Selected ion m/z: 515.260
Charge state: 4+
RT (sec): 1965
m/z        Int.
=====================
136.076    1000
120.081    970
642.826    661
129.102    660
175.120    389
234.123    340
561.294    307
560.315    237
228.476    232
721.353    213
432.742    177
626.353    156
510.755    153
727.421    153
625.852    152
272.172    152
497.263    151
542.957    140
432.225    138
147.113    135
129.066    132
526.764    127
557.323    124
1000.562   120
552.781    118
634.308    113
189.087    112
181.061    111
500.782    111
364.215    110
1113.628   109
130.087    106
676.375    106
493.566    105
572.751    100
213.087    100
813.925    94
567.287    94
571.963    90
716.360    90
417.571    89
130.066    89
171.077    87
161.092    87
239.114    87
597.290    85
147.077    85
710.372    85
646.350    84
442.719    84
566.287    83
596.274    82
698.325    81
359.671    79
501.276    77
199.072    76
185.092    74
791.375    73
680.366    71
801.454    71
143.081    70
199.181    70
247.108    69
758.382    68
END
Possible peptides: {"QDTSSSTTHLAQQLKQER": "99%"}
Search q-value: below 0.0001 | From protein: Anillin (ANLN, Q9NQW6) | Species: Homo sapiens | Measured neutral mass: 2057.011 Da
Fragment ions:
| m/z | ion |
|---|---|
| 175.120 | y1 |
| 432.225 | y3 |
| 560.315 | y4 |
| 801.454 | y6 |
| 1000.562 | y8 |
| 500.782 | y8++ |
| 1113.628 | y9 |
| 557.323 | y9++ |
| 625.852 | y10++ |
| 417.571 | y10+++ |
| 676.375 | y11++ |
| 813.925 | y14++ |
| 542.957 | y14+++ |
| 571.963 | y15+++ |
| 510.755 | p-H2O++++ |
| 626.353 | y10++ iso1 |

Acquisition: The biological source of the sample is Homo sapiens. Sample details: strain: HEK-293T; material: nuclear extract; extract: mNeonGreen-Trap immunoprecipitation. The digesting enzyme was trypsin. Spectra were recorded on Orbitrap Exploris 480 using HCD fragmentation.